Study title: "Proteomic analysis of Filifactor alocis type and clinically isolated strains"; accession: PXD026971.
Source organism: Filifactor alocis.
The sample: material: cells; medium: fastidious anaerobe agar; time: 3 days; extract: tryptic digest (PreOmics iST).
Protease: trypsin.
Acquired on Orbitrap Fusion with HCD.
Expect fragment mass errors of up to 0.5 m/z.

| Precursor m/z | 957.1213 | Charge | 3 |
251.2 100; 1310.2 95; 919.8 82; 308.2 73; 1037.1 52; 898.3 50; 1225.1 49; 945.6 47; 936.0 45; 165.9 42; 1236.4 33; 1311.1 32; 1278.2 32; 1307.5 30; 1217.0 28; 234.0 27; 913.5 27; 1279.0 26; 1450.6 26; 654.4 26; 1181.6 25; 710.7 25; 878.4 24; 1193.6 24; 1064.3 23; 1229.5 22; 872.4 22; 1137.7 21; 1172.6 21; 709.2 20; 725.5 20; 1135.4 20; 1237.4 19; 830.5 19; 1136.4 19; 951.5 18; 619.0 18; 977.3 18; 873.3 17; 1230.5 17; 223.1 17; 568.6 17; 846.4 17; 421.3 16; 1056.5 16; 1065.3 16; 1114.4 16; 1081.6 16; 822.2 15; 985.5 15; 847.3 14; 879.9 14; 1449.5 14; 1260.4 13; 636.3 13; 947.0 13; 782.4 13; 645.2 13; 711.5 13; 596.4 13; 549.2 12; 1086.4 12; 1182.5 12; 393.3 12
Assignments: 549.2 [y5] | 636.3 [y6] | 977.3 [y9] | 1064.3 [y10] | 1135.4 [y11] | 1236.4 [y12] | 619.0 [y12²⁺] | 1307.5 [y13] | 654.4 [y13²⁺] | 710.7 [y14²⁺] | 878.4 [y17²⁺] | 1056.5 [y20²⁺] | 1181.6 [y22²⁺] | 1225.1 [y23²⁺] | 1310.2 [y25²⁺] | 919.8 [y26³⁺] | 251.2 [b2] | 308.2 [b3] | 421.3 [b4] | 872.4 [b8] | 985.5 [b9] | 1114.4 [b10] | 1229.5 [b11] | 1449.5 [b13] | 725.5 [b13²⁺] | 947.0 [b18²⁺] | 645.2 [y13-H2O²⁺] | 1172.6 [y22-H2O²⁺] | 223.1 [a2] | 1086.4 [a10] | 1065.3 [y10 M+1] | 1230.5 [b11 M+1] | 1237.4 [y12 M+1]
Peptide: IHGISSYNIEDYGLATASM(+15.99)HGSGLTMK (confidence 65%); alternatively IHGISSYNIEDYGLATASMHGSGLTM(+15.99)K (confidence 35%)
From protein: 2,4-diaminopentanoate dehydrogenase C-terminal domain-containing protein (HMPREF0389_01077, D6GQV1)
Protein's organism: Filifactor alocis
Observed mass: 2868.342 Da